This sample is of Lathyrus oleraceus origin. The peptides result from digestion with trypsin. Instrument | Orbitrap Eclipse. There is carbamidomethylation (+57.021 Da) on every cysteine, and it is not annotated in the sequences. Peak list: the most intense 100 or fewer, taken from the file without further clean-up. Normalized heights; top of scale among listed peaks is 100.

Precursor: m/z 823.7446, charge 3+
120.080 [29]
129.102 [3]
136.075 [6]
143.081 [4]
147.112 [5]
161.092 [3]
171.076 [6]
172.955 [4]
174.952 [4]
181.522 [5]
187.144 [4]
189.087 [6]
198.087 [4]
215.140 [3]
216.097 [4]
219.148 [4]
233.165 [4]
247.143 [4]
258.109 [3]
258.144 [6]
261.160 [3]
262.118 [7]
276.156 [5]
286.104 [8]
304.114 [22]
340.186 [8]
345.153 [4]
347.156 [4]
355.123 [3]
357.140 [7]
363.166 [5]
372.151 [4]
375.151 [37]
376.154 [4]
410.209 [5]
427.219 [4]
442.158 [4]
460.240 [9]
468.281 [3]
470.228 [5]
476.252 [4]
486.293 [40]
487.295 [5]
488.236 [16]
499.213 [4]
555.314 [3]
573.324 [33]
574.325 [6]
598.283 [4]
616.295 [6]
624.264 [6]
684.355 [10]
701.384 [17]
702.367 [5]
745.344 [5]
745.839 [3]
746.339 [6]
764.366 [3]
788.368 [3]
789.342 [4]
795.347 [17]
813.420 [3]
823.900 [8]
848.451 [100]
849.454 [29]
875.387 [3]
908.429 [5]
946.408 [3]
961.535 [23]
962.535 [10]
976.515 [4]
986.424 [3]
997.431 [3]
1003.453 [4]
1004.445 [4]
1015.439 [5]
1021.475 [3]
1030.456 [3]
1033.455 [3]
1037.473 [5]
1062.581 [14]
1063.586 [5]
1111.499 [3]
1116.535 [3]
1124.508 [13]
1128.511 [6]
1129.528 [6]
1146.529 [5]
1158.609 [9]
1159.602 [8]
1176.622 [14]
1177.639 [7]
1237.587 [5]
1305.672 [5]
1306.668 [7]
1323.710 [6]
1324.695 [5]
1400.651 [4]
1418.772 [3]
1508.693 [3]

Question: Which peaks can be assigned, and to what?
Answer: 147.112 y1, 276.156 y2, 486.293 y4, 573.324 y5, 701.384 y6, 848.451 y7, 961.535 y8, 1062.581 y9, 1176.622 y10, 1323.710 y11, 189.087 b2, 304.114 b3, 375.151 b4, 488.236 b5, 616.295 b6, 745.344 b7, 946.408 b9, 1033.455 b10, 1146.529 b11, 1508.693 b14, 129.102 y1-H2O, 258.144 y2-H2O, 468.281 y4-H2O, 555.314 y5-H2O, 684.355 y6-NH3, 1158.609 y10-H2O, 1305.672 y11-H2O, 1306.668 y11-NH3, 1418.772 y12-H2O, 171.076 b2-H2O, 286.104 b3-H2O, 357.140 b4-H2O, 470.228 b5-H2O, 598.283 b6-H2O, 1015.439 b10-H2O, 1128.511 b11-H2O, 161.092 a2, 347.156 a4, 460.240 a5, 187.144 internal TI-CO, 198.087 internal NT-H2O, 215.140 internal TI, 216.097 internal NT, 233.165 internal LF-CO, 258.109 internal QE, 261.160 internal LF, 262.118 internal FN, 340.186 internal PLE, 363.166 internal FNT, 372.151 internal QEN, 427.219 internal SPLE, 476.252 internal LFNT, 120.080 imm. F, 376.154 b4 isotope, 487.295 y4 isotope, 574.325 y5 isotope, 849.454 y7 isotope, 962.535 y8 isotope, 1063.586 y9 isotope

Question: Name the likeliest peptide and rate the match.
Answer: STDAIQENSSLFNTIFQSPLEK
Confidence in the match: almost certain, 99%
Other contenders: none close

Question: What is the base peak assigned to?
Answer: At m/z 848.451: y7, corresponding to the last 7 residues (FQSPLEK), charge 1+.

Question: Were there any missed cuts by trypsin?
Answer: No site was missed.

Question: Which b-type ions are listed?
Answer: b2, b3, b4, b5, b6, b7, b9, b10, b11 and b14.

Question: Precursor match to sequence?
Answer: The calculated m/z is 823.7430, so the error is +2.0 ppm.